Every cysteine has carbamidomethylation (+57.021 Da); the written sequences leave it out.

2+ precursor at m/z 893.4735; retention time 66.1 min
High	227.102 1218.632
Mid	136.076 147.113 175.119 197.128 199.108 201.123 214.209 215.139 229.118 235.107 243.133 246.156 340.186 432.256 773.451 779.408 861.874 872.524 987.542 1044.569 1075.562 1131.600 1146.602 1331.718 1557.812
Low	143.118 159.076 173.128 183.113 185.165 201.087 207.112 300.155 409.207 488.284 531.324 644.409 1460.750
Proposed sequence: EVPELSSGDVEIVSVAR
Estimated confidence: 0.45
Runners-up: EVPEISSGDVEIVSVAR 0.45
Measured neutral mass: 1784.932 Da
Annotation (best match): y1 at 175.119 | y2 at 246.156 | y4 at 432.256 | y5 at 531.324 | y6 at 644.409 | y7 at 773.451 | y8 at 872.524 | y9 at 987.542 | y10 at 1044.569 | y11 at 1131.600 | y12 at 1218.632 | y13 at 1331.718 | y14 at 1460.750 | y15 at 1557.812 | y15++ at 779.408 | b2 at 229.118 | a2 at 201.123 | internal VP at 197.128 | internal PE-CO at 199.108 | internal EL-CO at 215.139 | internal PE at 227.102 | internal EL at 243.133 | internal PEL at 340.186

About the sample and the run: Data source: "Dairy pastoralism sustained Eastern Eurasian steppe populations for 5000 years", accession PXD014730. The sample: organism: Homo sapiens (ancient); material: dental calculus; extract: demineralized, SP3 protein extraction. Protease used: trypsin. Which instrument? Q Exactive.